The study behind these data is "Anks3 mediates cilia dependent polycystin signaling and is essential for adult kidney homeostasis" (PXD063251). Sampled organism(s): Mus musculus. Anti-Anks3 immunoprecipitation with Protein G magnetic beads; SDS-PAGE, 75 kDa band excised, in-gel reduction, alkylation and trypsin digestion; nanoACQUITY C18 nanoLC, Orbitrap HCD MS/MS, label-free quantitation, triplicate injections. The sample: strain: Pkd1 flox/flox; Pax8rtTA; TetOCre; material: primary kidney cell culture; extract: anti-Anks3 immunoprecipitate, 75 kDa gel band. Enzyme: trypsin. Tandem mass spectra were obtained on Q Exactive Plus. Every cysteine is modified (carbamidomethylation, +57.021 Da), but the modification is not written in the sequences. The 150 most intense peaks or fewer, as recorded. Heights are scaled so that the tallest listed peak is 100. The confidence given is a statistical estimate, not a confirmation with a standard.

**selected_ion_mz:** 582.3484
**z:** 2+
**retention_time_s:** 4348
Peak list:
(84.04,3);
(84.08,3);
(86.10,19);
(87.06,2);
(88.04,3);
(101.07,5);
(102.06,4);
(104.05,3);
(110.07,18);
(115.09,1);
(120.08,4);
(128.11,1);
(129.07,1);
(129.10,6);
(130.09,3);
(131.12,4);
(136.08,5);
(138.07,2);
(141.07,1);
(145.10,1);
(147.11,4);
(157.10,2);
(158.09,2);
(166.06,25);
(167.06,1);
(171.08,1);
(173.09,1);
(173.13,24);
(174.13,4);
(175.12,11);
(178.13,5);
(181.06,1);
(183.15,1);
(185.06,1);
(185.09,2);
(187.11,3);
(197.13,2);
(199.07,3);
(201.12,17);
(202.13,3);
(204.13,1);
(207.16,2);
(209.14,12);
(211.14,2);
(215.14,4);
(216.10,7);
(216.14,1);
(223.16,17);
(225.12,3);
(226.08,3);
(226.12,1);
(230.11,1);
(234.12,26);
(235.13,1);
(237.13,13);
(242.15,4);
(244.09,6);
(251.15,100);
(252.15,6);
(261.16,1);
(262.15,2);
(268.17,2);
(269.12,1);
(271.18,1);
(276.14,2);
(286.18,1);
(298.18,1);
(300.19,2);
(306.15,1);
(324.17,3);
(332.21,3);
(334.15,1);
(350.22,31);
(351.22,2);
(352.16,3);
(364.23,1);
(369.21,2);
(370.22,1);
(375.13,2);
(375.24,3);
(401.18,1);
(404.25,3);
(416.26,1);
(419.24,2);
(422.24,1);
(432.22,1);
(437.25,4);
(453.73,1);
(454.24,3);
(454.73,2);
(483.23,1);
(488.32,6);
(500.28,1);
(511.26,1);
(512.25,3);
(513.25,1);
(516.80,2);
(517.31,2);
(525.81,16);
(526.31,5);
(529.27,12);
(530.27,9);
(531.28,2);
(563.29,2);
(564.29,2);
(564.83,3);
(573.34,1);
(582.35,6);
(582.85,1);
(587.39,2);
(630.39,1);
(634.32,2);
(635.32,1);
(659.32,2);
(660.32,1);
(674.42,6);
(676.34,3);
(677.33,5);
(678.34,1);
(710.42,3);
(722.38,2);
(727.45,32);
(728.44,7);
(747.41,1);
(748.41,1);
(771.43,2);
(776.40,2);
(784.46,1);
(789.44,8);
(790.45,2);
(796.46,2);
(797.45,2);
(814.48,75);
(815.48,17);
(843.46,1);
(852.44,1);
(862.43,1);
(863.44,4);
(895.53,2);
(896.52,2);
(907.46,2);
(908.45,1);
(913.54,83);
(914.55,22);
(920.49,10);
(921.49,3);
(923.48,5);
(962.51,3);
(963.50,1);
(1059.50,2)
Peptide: LHVSPLTQIR
Probability: 0.99
Modified residues: none
Elemental formula: C52H90N16O14
Error: +0.0 ppm
Share of listed intensity explained: 62%
Backbone bonds with an ion: 8 of 9
Taxon: Mus musculus
Peak labels: 84.04 = imm Q-17; 86.10 = imm L/I; 101.07 = imm Q; 110.07 = imm H; 157.10 = internal SP-28; 158.09 = y1-17; 175.12 = y1; 183.15 = internal PL-28; 185.09 = internal SP; 187.11 = internal VS; 197.13 = internal LT-18; 209.14 = internal HV-28; 211.14 = internal PL; 215.14 = internal LT; 223.16 = a2; 230.11 = internal TQ; 237.13 = internal HV; 242.15 = internal QI; 251.15 = b2; 252.15 = b2+i; 271.18 = y2-17; 298.18 = internal SPL; 306.15 = internal HVS-18; 324.17 = internal HVS; 332.21 = b3-18; 350.22 = b3; 351.22 = b3+i; 364.23 = y6(2+); 416.26 = y3; 419.24 = b4-18; 437.25 = b4; 500.28 = y4-17; 516.80 = y9-18(2+); 517.31 = y4; 525.81 = y9(2+); 526.31 = y9(2+)+i; 573.34 = parent-18(2+); 582.35 = parent(2+); 582.85 = parent(2+)+i; 630.39 = y5; 710.42 = y6-17; 727.45 = y6; 728.44 = y6+i; 796.46 = y7-18; 797.45 = y7-17; 814.48 = y7; 815.48 = y7+i; 895.53 = y8-18; 913.54 = y8; 914.55 = y8+i
Another precursor seems to contribute: NEMDSVIISR (2+), giving 244.09 = b2; 262.15 = y2; 375.13 = b3; 375.24 = y3; 488.32 = y4; 587.39 = y5; 674.42 = y6; 789.44 = y7; 920.49 = y8